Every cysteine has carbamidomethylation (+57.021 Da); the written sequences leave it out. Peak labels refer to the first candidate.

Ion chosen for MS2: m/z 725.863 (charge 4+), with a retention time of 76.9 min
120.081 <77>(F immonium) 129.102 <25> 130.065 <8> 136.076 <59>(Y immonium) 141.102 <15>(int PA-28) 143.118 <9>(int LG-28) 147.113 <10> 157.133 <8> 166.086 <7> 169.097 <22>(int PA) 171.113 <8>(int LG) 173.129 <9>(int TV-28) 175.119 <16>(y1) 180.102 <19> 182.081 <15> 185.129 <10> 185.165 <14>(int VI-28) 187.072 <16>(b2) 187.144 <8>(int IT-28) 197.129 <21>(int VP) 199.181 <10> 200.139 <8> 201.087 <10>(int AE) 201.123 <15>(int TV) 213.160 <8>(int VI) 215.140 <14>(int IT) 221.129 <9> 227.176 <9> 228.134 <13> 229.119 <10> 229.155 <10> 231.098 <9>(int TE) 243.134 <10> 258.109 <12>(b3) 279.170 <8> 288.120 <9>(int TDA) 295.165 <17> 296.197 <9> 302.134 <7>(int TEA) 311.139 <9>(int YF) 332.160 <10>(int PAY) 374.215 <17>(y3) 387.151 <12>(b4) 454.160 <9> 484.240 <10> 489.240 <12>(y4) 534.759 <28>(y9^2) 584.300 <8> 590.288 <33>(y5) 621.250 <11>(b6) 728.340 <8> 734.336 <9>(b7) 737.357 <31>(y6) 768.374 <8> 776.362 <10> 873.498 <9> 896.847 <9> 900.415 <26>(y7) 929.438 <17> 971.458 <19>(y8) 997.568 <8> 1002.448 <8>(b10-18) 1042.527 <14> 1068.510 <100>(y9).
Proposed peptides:
#1 ADAEAYLGQTVTEAVITVPAYFTDAQR	confident
Mods: none
Intensity explained: 68%
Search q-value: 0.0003
Precursor neutral mass: 2899.423 Da

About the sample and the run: Protein digestion was performed with trypsin. How were the spectra acquired? On Orbitrap Exploris 480, using HCD.